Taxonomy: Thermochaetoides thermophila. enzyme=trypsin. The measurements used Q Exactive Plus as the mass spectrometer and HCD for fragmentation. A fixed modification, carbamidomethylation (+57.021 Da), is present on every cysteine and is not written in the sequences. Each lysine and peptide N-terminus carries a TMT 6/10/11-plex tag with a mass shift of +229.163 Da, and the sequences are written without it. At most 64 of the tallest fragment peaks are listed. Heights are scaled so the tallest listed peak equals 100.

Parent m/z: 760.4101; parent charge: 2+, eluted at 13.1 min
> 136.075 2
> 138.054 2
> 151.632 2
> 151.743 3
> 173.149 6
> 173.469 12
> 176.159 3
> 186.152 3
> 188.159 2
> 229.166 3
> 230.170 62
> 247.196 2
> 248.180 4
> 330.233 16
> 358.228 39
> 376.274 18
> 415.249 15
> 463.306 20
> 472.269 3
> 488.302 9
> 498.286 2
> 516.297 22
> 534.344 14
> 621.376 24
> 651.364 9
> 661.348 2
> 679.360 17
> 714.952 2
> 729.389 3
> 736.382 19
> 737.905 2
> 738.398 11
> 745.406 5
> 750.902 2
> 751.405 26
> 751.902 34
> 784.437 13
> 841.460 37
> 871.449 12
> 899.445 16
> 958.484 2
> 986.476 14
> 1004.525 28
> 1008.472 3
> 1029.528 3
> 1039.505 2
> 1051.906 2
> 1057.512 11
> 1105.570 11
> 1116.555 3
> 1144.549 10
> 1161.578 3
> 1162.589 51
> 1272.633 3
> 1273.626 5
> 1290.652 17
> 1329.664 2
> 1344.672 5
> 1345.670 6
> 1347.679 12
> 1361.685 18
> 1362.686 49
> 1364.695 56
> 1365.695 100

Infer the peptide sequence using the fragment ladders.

Precursor m/z 760.4101 at 2+ works out to 1518.806 Da neutral mass.

The y ions, taken from the C-terminus, build up from water plus a proton (19.018):
y1 376.274: +357.256 = K(+229.16)
y2 463.306: +87.032 = S
y3 534.344: +71.038 = A
y4 621.376: +87.032 = S
y5 784.437: +163.061 = Y
y6 841.460: +57.023 = G
y7 1004.525: +163.065 = Y
y8 1105.570: +101.045 = T
y9 1162.589: +57.019 = G
Gap from the last y ion to MH+: 357.22 = Q with the terminal +229.16

Start at 1.007 (a proton) and follow the b series from the N-terminus:
b1 358.228: +357.221 = Q with the terminal +229.16
b2 415.249: +57.021 = G
b3 516.297: +101.048 = T
b4 679.360: +163.063 = Y
b5 736.382: +57.022 = G
b6 899.445: +163.063 = Y
b7 986.476: +87.031 = S
b8 1057.512: +71.036 = A
b9 1144.549: +87.037 = S
Between the last b ion and the whole peptide (MH+ - H2O): 357.25 = K(+229.16)

Peptide: QGTYGYSASK | calculated mass: 1518.808 Da.

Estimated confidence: very strong
Peak labels: 230.170 -> tag ion, 1162.589 -> y_9+, 358.228 -> b_1+, 841.460 -> y_6+, 751.902 -> parent-NH3++, 1004.525 -> y_7+, 751.405 -> parent-H2O++, 621.376 -> y_4+, 516.297 -> b_3+, 463.306 -> y_2+, 736.382 -> b_5+, 376.274 -> y_1+, 679.360 -> b_4+, 899.445 -> b_6+, 330.233 -> a_1+, 415.249 -> b_2+, 986.476 -> b_7+, 534.344 -> y_3+, 784.437 -> y_5+, 871.449 -> a_6+, 1057.512 -> b_8+, 1105.570 -> y_8+, 1144.549 -> b_9+, 488.302 -> a_3+, 651.364 -> a_4+, 1116.555 -> a_9+, 661.348 -> b_4-H2O+, 958.484 -> a_7+, 1039.505 -> b_8-H2O+, 136.075 -> Imm-Y, 498.286 -> b_3-H2O+